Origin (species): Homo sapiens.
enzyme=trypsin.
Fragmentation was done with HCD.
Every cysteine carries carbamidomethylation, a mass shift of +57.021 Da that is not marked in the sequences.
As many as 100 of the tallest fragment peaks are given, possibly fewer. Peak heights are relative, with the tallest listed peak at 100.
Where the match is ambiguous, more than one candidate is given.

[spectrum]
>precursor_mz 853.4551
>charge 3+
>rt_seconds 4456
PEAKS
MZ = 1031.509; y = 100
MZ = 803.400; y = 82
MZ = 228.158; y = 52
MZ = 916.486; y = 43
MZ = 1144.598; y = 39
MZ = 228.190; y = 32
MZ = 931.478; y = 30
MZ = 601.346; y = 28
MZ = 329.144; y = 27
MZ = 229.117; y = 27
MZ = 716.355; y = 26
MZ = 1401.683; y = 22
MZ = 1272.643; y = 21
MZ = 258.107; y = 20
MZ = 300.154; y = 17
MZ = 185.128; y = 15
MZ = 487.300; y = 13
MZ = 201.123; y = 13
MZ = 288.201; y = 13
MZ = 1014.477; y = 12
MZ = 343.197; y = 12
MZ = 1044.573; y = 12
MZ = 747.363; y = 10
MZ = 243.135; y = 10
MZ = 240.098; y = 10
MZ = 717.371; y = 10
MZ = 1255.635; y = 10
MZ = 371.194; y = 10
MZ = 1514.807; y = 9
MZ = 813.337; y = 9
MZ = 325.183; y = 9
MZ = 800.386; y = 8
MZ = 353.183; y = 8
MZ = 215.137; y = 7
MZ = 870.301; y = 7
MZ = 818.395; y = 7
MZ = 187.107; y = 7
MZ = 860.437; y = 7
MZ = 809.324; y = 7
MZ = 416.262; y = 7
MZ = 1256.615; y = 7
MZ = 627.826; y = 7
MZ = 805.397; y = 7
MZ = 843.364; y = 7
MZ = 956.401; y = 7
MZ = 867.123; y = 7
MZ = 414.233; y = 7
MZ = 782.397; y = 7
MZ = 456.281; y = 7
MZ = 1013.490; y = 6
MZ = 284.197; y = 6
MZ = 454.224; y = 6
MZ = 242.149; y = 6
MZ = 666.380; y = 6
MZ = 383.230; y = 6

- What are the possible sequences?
  IDAAAFTGLALLEQLDLSDNAQLR
ID confidence: high

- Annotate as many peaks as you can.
  185.13: int. LA
201.12: a(2)
215.14: int. LE-CO
229.12: b(2)
240.10: int. EQ-H2O
242.15: int. QL
243.14: int. LE
258.11: int. EQ
288.20: y(2)
300.15: b(3)
329.14: int. DAAA
343.20: a(4)
353.18: b(4)-H2O
371.19: b(4)
416.26: y(3)
487.30: y(4)
601.35: y(5)
627.83: y(11)-H2O(2+)
716.36: y(6)
747.36: b(8)
803.40: y(7)
860.44: b(9)
916.49: y(8)
931.48: b(10)
1013.49: y(9)-H2O
1014.48: y(9)-NH3
1031.51: y(9)
1044.57: b(11)
1144.60: y(10)
1255.64: y(11)-NH3
1272.64: y(11)
1401.68: y(12)
1514.81: y(13)

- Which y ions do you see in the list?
  y2, y3, y4, y5, y6, y7, y8, y9, y10, y11, y12 and y13.

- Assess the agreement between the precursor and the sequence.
  m/z (calc) = 853.4535; error = +1.8 ppm.